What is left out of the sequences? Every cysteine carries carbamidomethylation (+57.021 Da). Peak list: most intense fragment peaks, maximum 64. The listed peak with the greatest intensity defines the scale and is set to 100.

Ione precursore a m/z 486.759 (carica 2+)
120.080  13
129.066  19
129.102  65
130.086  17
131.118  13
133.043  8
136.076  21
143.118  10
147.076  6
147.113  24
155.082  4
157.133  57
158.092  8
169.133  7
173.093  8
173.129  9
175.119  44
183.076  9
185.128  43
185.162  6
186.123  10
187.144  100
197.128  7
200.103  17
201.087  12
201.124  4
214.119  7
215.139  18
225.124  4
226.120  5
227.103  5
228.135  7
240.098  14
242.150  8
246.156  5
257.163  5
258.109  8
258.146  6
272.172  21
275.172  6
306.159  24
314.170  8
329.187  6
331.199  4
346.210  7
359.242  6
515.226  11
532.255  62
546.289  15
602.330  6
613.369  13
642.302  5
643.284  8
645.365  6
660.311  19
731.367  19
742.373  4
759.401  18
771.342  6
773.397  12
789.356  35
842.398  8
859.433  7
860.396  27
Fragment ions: 175.119 -> y1 | 246.156 -> y2 | 359.242 -> y3 | 602.330 -> y5 | 731.367 -> y6 | 859.433 -> y7 | 242.150 -> b2 | 158.092 -> y1-NH3 | 842.398 -> y7-NH3 | 225.124 -> b2-NH3
Possible identities: {"IQEQDLAR": 0.90}
PTMs: none
Molecular formula: C40H69N13O15
Cleavages seen: 6 of 7
Protein: Desmoplakin (DSP, A0A8V0Y884)
Precursor neutral mass: 971.503 Da
Residues the ladder does not order: Q4-D5
Apparently also in the isolation window: LAEQPEMR [z=2] - 185.128 -> b2 | 306.159 -> y2 | 314.170 -> b3 | 532.255 -> y4 | 660.311 -> y5 | 789.356 -> y6 | 860.396 -> y7

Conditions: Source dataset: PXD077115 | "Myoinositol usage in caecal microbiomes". The sample was prepared from Gallus gallus. Recorded for this sample: material: enrichment culture cell pellet from caecal digesta; treatment: 13C-labelled myo-inositol, 1 mM; dose: 1 mM; time: 8 hour incubation; medium: anaerobic minimal medium, 39 °C. Proteins were digested with trypsin. Instrument and fragmentation method: Q Exactive HF, HCD.